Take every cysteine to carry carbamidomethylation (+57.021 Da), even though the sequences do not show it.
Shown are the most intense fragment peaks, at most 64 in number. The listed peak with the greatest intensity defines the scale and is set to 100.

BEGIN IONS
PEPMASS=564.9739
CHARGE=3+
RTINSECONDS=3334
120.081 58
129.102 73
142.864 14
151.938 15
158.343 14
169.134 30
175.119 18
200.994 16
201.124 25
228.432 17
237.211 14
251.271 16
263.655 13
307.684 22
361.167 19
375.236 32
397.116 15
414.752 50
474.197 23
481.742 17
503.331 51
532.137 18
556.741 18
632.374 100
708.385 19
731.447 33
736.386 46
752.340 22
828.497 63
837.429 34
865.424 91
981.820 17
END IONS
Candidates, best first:
1. LFRSTMEPVEKSLR, high, 99%
Modified residues: none
Calculated mass: 1691.9029 Da
Mass error: -1.8 ppm
Backbone bonds with an ion: 7 of 13
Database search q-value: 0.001
Peak identities:
| m/z | ion |
|---|---|
| 120.081 | Imm-F |
| 175.119 | y1 |
| 201.124 | internal SL |
| 307.684 | y5-H2O^2+ |
| 375.236 | y3 |
| 414.752 | y7^2+ |
| 481.742 | b8^2+ |
| 503.331 | y4 |
| 632.374 | y5 |
| 708.385 | a6 |
| 731.447 | y6 |
| 736.386 | b6 |
| 828.497 | y7 |
| 837.429 | a7 |
| 865.424 | b7 |

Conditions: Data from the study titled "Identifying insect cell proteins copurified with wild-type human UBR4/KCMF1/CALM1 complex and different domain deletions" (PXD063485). The sample was prepared from Trichoplusia ni. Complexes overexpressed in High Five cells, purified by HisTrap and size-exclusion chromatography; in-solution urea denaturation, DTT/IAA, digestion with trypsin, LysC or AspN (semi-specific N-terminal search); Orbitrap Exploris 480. The sample: strain: High Five cells; material: purified recombinant human UBR4/KCMF1/CALM1 complex with copurified insect proteins; extract: HisTrap affinity and size-exclusion purification. The enzyme used for digestion was Asp-N. Acquisition: HCD on Orbitrap Exploris 480.